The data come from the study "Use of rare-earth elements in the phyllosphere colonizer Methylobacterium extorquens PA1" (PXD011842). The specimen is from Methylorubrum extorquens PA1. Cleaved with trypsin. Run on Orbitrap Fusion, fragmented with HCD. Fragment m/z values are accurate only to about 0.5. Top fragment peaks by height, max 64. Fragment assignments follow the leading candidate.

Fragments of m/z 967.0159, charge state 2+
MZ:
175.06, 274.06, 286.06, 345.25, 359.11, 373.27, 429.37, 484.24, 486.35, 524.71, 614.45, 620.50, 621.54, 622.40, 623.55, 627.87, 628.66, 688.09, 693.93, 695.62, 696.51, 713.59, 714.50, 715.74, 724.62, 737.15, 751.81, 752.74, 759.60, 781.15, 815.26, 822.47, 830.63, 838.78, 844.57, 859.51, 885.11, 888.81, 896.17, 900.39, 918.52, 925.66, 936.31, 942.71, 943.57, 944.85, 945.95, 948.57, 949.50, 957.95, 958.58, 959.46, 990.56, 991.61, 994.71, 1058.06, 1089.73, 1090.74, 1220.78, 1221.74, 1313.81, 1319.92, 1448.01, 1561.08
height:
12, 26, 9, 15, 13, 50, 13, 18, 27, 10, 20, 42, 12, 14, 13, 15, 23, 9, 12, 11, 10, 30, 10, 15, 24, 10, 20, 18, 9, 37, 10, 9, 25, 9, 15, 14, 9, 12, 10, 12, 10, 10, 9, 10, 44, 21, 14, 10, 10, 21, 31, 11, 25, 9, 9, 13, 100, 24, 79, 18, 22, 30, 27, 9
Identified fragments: 1089.73 -> y9, 1220.78 -> y10, 373.27 -> b4, 620.50 -> y5, 781.15 -> y13^2+, 713.59 -> b7, 1319.92 -> y11, 486.35 -> b5, 1448.01 -> y12, 830.63 -> y14^2+ or b15^2+, 1090.74 -> y9 isotope, 724.62 -> y12^2+, 1313.81 -> b12, 614.45 -> b6, 1221.74 -> y10 isotope, 345.25 -> a4, 844.57 -> b8, 621.54 -> y5 isotope, 714.50 -> b7 isotope, 1561.08 -> y13
Top hit: SGEVIQVMPKEDKAFVR
Certainty: 0.99
Other candidates: none close
Precursor mass error: +1.7 ppm; Share of listed intensity explained: 50%; Protein match: Large ribosomal subunit protein uL24 (rplX, A9W4S9); Stretches of unproven order: S1-V4, P9-D12, K13-R17